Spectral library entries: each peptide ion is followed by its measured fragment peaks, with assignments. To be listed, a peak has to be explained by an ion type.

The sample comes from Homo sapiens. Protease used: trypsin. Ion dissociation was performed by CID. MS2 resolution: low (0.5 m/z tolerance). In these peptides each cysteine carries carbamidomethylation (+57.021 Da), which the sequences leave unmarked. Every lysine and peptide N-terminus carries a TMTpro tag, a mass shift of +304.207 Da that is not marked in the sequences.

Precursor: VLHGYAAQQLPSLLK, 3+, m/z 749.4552
451.32 / 24 = y1
452.30 / 4 = y1 M+1
517.33 / 3 = b2
564.44 / 25 = y2
565.45 / 7 = y2 M+1
572.93 / 11 = b8^2
636.88 / 41 = b9^2
654.47 / 4 = b3
677.64 / 5 = y3
693.45 / 91 = b10^2
832.92 / 9 = b13-H2O^2
861.61 / 100 = y5
862.60 / 44 = y5 M+1
874.53 / 3 = b5
898.53 / 13 = b14^2
945.63 / 3 = b6
974.67 / 9 = y6
975.63 / 5 = y6 M+1
1016.51 / 4 = b7
1102.76 / 3 = y7
1385.81 / 5 = b10
1386.82 / 4 = b10 M+1
Reliability: 99%

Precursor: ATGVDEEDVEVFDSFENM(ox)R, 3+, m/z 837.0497
322.18 / 13 = y2
376.30 / 25 = b1
436.22 / 47 = y3
437.16 / 14 = y3 M+1
565.23 / 52 = y4
566.28 / 16 = y4 M+1
610.81 / 75 = b9^2
633.41 / 37 = b4
634.41 / 11 = b4 M+1
645.44 / 13 = y10^2
675.37 / 100 = b10^2
712.41 / 55 = y5
713.24 / 12 = y5 M+1
724.85 / 66 = b11^2
748.47 / 10 = b5
798.39 / 25 = b12^2
799.40 / 68 = y6
800.36 / 27 = y6 M+1
817.18 / 20 = y13^2
877.51 / 18 = b6
896.37 / 15 = y7-H2O
897.38 / 16 = y7-NH3
899.47 / 23 = b14^2
914.45 / 82 = y7
915.42 / 36 = y7 M+1
1006.55 / 29 = b7
1007.59 / 14 = b7 M+1
1037.53 / 23 = b16^2
1043.50 / 28 = y8-H2O
1061.48 / 94 = y8
1062.48 / 52 = y8 M+1
1121.58 / 45 = b8
1122.49 / 20 = b8 M+1
1160.62 / 30 = y9
1161.58 / 14 = y9 M+1
1167.98 / 10 = b18^2
1220.67 / 42 = b9
1221.64 / 23 = b9 M+1
1289.61 / 16 = y10
1349.73 / 28 = b10
1350.74 / 16 = b10 M+1
1448.80 / 31 = b11
1449.80 / 15 = b11 M+1
Reliability: 99%

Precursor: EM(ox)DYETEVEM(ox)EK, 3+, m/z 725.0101
406.20 / 10 = a1
428.75 / 17 = y4^2
451.36 / 100 = y1
452.36 / 15 = y1 M+1
478.27 / 13 = y5^2
536.29 / 17 = b6-H2O^2
545.27 / 10 = b6^2
580.38 / 56 = y2
581.42 / 18 = y2 M+1
593.37 / 14 = y7^2
600.79 / 63 = b7-H2O^2
609.85 / 31 = b7^2
659.26 / 35 = b8^2
838.50 / 12 = y4-H2O
856.47 / 43 = y4
859.37 / 9 = b4
988.49 / 28 = b5
1089.49 / 15 = b6
1218.54 / 38 = b7
1219.51 / 20 = b7 M+1
1317.60 / 37 = b8
1318.59 / 13 = b8 M+1
1446.70 / 15 = b9
Reliability: 99%

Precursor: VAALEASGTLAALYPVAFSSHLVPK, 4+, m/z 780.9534
274.69 / 11 = y2^2
451.30 / 14 = y1
546.37 / 5 = b3
548.40 / 100 = y2
549.39 / 24 = y2 M+1
659.43 / 6 = b4
680.40 / 71 = b12^2
728.20 / 10 = b13-H2O^2
736.88 / 53 = b13^2
743.45 / 30 = y11^2 or y4-NH3
788.51 / 7 = b5
818.49 / 16 = b14^2
825.00 / 71 = y12^2
881.54 / 24 = y13^2
916.99 / 21 = y14^2 or b16^2
953.03 / 28 = y15^2
1287.24 / 7 = b23^2
Reliability: 99%